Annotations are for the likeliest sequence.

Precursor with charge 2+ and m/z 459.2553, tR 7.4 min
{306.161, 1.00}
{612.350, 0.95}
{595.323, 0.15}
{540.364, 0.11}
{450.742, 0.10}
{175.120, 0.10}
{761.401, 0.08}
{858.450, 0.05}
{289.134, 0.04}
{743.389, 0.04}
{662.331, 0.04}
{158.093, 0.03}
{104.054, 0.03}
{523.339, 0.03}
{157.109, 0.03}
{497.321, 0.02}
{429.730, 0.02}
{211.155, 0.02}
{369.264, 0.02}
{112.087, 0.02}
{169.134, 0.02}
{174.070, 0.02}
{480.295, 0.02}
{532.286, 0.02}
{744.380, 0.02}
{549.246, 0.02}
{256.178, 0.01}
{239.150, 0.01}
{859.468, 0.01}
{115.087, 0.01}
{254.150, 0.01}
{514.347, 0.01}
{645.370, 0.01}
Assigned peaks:
- immonium M, 104.054
- immonium R-17, 112.087
- y1-18, 157.109
- y1-17, 158.093
- y1, 175.120
- b2-17, 239.150
- b2, 256.178
- y2-17, 289.134
- y2, 306.161
- b3, 369.264
- precursor-17^2, 450.742
- b4-17, 480.295
- b4, 497.321
- y4, 549.246
- b5-17, 595.323
- b5, 612.350
- y5, 662.331
- b6, 743.389
- y6-17, 744.380
- y6, 761.401
Best match: RVIQDMR, probability 0.99
Mods: none | Calculated monoisotopic mass: 916.4913 Da | Intensity explained: 89% | Order not fixed by the main ion series: none

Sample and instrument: The sample derives from Acididesulfobacillus acetoxydans. The sample: strain: DSM 29876; material: cells; medium: anoxic basal medium with glycerol and yeast extract; time: mid-exponential phase; treatment: sulfate as electron acceptor (20 mM sulfate). The enzyme used for digestion was trypsin. These are HCD spectra acquired on Orbitrap Exploris 480.